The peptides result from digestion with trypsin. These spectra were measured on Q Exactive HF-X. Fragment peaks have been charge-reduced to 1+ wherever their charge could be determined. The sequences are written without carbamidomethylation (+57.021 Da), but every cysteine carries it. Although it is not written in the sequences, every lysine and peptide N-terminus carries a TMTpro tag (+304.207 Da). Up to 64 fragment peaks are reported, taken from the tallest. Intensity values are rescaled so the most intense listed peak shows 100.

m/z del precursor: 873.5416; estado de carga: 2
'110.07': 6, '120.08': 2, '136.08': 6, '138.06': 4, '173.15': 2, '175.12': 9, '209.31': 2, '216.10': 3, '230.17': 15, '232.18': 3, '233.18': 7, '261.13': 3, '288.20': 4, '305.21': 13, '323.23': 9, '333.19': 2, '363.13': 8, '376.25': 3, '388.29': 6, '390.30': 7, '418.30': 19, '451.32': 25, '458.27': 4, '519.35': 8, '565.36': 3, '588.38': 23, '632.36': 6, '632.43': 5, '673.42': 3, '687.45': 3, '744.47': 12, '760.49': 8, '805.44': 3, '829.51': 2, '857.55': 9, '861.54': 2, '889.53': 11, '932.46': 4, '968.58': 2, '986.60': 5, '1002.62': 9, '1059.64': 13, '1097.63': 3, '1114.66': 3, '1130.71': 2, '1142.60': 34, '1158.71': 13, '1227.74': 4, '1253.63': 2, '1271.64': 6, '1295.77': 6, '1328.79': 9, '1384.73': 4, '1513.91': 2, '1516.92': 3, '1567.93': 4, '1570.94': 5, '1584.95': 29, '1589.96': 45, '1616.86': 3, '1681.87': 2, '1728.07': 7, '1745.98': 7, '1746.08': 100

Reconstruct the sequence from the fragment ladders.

Precursor (2+) at m/z 873.5416: neutral mass 1745.069 Da.

y ladder from the C-terminus, baseline water + proton = 19.018:
y1 451.32: +432.30 = K(+304.21)
y2 588.38: +137.06 = H
y3 687.45: +99.07 = V
y4 744.47: +57.02 = G
y5 857.55: +113.08 = L/I
y6 986.60: +129.05 = E
y7 1114.66: +128.06 = Q
y8 1227.74: +113.08 = L/I
y9 1328.79: +101.05 = T
End of the y ladder to MH+: 417.29 = L/I with the terminal +304.21

b fragments, read from the N-terminus, starting with one proton (1.007):
b1 418.30: +417.29 = L/I with the terminal +304.21
b2 519.35: +101.05 = T
b3 632.43: +113.08 = L/I
b4 760.49: +128.06 = Q
b5 889.53: +129.04 = E
b6 1002.62: +113.09 = L/I
b7 1059.64: +57.02 = G
b8 1158.71: +99.07 = V
b9 1295.77: +137.06 = H
Whole peptide (MH+, less water) minus the last b ion: 432.30 = K(+304.21)

The spectrum matches LTLQELGVHK, whose calculated mass is 1745.070 Da. Caveat: nothing in these steps tells L from I.

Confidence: 0.99
Matched peaks: immonium H 110.07, intact tag 305.21, a1 390.30, b1 418.30, y1 451.32, b2 519.35, y2 588.38, b3 632.43, y3 687.45, y4 744.47, b4 760.49, y5 857.55, a5 861.54, b5 889.53, y6-H2O 968.58, y6 986.60, b6 1002.62, b7 1059.64, y7-NH3 1097.63, y7 1114.66, a8 1130.71, b8 1158.71, y8 1227.74, b9 1295.77, y9 1328.79, parent 1746.08